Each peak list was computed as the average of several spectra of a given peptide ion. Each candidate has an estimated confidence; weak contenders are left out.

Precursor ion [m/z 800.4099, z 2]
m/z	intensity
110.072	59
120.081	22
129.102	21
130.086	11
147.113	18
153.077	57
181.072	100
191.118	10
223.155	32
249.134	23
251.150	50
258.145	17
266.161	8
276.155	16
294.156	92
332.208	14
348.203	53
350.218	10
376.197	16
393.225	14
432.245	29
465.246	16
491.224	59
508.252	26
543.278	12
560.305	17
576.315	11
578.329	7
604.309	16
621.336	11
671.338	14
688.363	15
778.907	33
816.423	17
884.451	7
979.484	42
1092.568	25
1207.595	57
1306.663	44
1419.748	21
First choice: (+43.01)-HLVDLYQQQGVEK (confidence 0.99)
Molecular formula: C70H110N20O23
Source protein: Transaldolase A (talA, P0A867)
Protein positions: 113-125
Matched peaks: [(110.072, "imm H"), (129.102, "y1-H2O"), (130.086, "y1-NH3"), (147.113, "y1"), (153.077, "a1"), (181.072, "b1"), (258.145, "y2-H2O"), (266.161, "a2"), (276.155, "y2"), (294.156, "b2"), (393.225, "b3"), (432.245, "y4"), (508.252, "b4"), (543.278, "y5-NH3"), (560.305, "y5"), (621.336, "b5"), (671.338, "y6-NH3"), (688.363, "y6"), (816.423, "y7"), (979.484, "y8"), (1092.568, "y9"), (1207.595, "y10"), (1306.663, "y11"), (1419.748, "y12")]

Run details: Sample: Escherichia coli. Fragmentation was done with HCD.